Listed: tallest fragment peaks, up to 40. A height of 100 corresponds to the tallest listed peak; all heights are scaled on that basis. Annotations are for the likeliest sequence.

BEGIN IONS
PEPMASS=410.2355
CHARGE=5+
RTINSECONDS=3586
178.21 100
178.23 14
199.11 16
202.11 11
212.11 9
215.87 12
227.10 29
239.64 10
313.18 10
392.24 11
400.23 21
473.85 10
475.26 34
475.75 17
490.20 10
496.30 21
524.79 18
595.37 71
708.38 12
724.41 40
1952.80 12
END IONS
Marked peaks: 475.26 [y4]; 524.79 [y9++]; 313.18 [b5++]; 239.64 [b4++]
Best match: RALHFVFKVGNRFQTAR
Estimated probability: 90%
Modified residues: none | Theoretical neutral mass: 2046.1388 Da | Precursor error: +1.1 ppm | Explained intensity: 15% | Cleavages seen: 4 of 16 | Order not fixed by the main ion series: R1-H4, V6-K8, V9-F13, Q14-R17

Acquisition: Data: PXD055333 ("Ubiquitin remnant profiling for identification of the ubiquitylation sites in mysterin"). This sample is of Homo sapiens origin. Sample details: strain: HEK293T; material: cells; extract: K-ε-GG ubiquitin remnant peptide enrichment. Digestion was done with trypsin. Spectra from Orbitrap Fusion Lumos, fragmentation method HCD.